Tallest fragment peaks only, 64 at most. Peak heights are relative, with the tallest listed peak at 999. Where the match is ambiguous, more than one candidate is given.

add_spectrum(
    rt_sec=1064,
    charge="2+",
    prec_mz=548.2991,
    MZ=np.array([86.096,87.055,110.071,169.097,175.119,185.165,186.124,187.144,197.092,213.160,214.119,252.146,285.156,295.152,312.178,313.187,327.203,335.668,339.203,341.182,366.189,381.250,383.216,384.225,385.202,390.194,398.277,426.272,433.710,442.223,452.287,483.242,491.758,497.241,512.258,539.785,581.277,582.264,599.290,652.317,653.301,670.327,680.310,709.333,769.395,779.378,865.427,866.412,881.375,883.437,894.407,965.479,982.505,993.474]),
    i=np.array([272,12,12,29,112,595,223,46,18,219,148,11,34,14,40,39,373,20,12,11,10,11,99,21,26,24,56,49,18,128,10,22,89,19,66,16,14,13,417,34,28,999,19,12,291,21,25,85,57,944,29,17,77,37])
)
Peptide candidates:
#1 IVNVASEAHR (99%)
Modified residues: none
Calculated mass: 1094.5833 Da
Precursor error: +0.4 ppm
Bond coverage: 9 of 9
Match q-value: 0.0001
Neutral mass: 1094.584 Da
Order taken from the database: none
Annotated peaks: 86.096 (immonium L/I), 87.055 (immonium N), 110.071 (immonium H), 175.119 (y1), 185.165 (a2), 186.124 (VN-CO internal), 213.160 (b2), 214.119 (VN internal), 285.156 (NVA internal), 295.152 (y2-NH3), 312.178 (y2), 313.187 (VNV internal), 327.203 (b3), 335.668 (y6 2+), 366.189 (y3-NH3), 383.216 (y3), 384.225 (VNVA internal), 385.202 (y7 2+), 398.277 (a4), 426.272 (b4), 433.710 (y8-NH3 2+), 442.223 (y8 2+), 483.242 (y9-NH3 2+), 491.758 (y9 2+), 512.258 (y4), 539.785 (precursor-NH3 2+), 581.277 (y5-H2O), 582.264 (y5-NH3), 599.290 (y5), 652.317 (y6-H2O), 653.301 (y6-NH3), 670.327 (y6), 769.395 (y7), 865.427 (y8-H2O), 866.412 (y8-NH3), 883.437 (y8), 965.479 (y9-NH3), 982.505 (y9)

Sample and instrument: Species: Lathyrus oleraceus. Peptides were generated by digestion with trypsin. MS/MS acquired on Orbitrap Eclipse.